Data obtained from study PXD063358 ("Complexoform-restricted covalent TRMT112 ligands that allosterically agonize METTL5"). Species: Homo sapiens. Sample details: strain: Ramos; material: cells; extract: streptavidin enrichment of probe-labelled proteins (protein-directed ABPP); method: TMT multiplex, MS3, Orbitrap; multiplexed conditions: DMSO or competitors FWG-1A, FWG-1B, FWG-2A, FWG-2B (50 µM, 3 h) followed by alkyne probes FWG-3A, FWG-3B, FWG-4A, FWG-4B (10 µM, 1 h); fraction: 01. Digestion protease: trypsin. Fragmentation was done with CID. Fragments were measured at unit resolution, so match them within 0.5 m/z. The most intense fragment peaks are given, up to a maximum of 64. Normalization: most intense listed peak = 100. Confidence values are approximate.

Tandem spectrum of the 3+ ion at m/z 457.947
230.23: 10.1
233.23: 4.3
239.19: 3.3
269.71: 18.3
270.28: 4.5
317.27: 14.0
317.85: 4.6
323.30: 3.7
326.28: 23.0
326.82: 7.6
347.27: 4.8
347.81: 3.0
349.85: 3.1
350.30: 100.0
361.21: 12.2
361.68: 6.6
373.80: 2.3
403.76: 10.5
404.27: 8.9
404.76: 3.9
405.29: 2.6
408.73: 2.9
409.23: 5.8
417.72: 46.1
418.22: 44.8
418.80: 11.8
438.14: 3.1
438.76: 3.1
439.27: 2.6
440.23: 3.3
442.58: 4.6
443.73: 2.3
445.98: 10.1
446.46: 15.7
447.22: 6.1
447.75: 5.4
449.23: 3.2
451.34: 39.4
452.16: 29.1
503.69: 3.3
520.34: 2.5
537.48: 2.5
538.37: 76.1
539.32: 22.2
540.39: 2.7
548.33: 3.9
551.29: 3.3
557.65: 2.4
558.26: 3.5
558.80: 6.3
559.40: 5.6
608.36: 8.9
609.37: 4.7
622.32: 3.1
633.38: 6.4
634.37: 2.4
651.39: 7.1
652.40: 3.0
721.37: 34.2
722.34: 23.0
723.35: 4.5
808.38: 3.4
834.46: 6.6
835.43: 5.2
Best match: THQALGILSK(tmtpro) - 98%
Mods: a TMTpro tag on K10 | Theoretical neutral mass: 1370.8206 Da | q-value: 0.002 | Taxon: Homo sapiens
Fragment assignments:
- y1, 451.34
- y2, 538.37
- y2^2, 269.71
- y3, 651.39
- y3^2, 326.28
- b2, 239.19
- b4, 438.14
- b5, 551.29
- b6, 608.36
- b7, 721.37
- b7^2, 361.21
- b8, 834.46
- b8^2, 417.72
- y2-18, 520.34
- y3-18, 633.38
- y2 iso1, 539.32
- b6 iso1, 609.37
- y3 iso1, 652.40